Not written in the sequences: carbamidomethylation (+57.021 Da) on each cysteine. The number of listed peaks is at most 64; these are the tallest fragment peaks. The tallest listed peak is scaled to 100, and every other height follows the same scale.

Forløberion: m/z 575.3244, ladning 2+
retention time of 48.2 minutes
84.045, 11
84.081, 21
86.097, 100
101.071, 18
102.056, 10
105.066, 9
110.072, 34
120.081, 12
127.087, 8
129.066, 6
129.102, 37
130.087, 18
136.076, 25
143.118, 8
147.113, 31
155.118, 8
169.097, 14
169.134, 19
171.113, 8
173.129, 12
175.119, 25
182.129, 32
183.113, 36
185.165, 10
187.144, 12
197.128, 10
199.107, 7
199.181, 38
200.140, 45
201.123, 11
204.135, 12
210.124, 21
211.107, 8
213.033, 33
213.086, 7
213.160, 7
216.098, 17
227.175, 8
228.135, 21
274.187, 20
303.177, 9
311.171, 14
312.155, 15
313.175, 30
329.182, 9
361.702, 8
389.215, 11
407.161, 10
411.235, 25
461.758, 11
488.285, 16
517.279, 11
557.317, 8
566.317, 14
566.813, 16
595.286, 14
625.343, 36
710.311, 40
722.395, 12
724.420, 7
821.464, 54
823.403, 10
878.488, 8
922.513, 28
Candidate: QVTPVHVDRV
P(correct): 0.99
Chemical formula: C50H84N16O15
Mass error: +3.5 ppm
Backbone bonds with an ion: 6 of 9
Protein: GOST seven transmembrane domain-containing protein (C52B9.4, Q22938)
Peptide ends: one end was not made by the enzyme
Order not shown by the fragments: Q1-V2, P4-V5, R9-V10
Peak annotations: y2 274.187, y3 389.215, y4 488.285, y5 625.343, y5²⁺ 313.175, y7 821.464, y7²⁺ 411.235, y8 922.513, y8²⁺ 461.758, b2 228.135, b3 329.182, b2-H2O 210.124, b2-NH3 211.107, b3-H2O 311.171, b3-NH3 312.155, a1 101.071, a2 200.140, precursor-H2O²⁺ 566.317, precursor-NH3²⁺ 566.813, immonium Q-NH3 84.045, immonium H 110.072

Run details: Species in the dataset: Caenorhabditis elegans and Homo sapiens. Protease: trypsin. Data were collected with HCD fragmentation on Q Exactive HF.